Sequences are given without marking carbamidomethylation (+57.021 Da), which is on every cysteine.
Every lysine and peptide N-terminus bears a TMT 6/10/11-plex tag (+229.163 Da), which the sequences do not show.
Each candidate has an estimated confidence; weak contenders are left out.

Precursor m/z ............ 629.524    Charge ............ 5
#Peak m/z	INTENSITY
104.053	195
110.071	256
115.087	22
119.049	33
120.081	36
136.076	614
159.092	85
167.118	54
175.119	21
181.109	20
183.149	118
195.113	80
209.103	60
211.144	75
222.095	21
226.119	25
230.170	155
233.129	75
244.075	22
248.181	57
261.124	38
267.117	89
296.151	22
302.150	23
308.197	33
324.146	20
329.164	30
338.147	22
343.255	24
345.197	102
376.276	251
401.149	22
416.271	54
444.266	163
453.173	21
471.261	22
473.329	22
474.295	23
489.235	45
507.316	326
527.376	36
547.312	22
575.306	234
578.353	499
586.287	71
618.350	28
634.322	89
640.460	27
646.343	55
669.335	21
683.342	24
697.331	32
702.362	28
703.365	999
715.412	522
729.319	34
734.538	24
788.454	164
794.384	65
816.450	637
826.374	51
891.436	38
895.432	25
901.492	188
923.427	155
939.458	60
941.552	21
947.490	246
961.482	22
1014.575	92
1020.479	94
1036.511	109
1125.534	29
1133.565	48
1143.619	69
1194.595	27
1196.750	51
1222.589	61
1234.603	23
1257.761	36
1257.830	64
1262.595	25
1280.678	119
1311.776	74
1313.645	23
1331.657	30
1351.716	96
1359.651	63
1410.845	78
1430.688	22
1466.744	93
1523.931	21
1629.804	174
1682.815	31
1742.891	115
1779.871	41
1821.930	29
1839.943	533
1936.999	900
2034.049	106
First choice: DVMAGLMYPPPLYDAHELWHAMK, 99%
PTMs: only the fixed ones; Formula: C140[13C]8H221N31[15N]2O36S3; Calculated monoisotopic mass: 3142.5848 Da; Species: Homo sapiens
Interpreted peaks:
imm. M 104.053
imm. H 110.071
imm. Y 136.076
imm. W 159.092
int(PP-28) 167.118
int(AH-28) 181.109
int(PL-28) 183.149
int(PP) 195.113
int(AH) 209.103
int(PL) 211.144
cleaved tag 230.170
int(YP-28) 233.129
int(YP) 261.124
int(WH-28) 296.151
int(PPL) 308.197
int(WH) 324.146
int(AHE) 338.147
b1 345.197
y1 376.276
a2 416.271
b2 444.266
int(DAHE) 453.173
int(PPLY) 471.261
int(PLYD) 489.235
y2 507.316
a3 547.312
b3 575.306
y3 578.353
int(PPLYD) 586.287
a4 618.350
b4 646.343
int(PPPLYD) 683.342
int(PLYDAH) 697.331
b5 703.365
y4 715.412
a6 788.454
b6 816.450
y5 901.492
b7 947.490
y6 1014.575
y7 1143.619
y8 1280.678
y9 1351.716
y10 1466.744
y11 1629.804
y12 1742.891
y13-18 1821.930
y13 1839.943
y14 1936.999
y15 2034.049

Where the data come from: The sample comes from Homo sapiens. Recorded for this sample: material: esophageal biopsy; multiplexed: Barrett's esophagus, paired adjacent normal and non-Barrett's control biopsies. The digestion used trypsin. The data come from Q Exactive HF-X. Processing: isotope clusters collapsed and converted to charge 1; other peaks left as measured.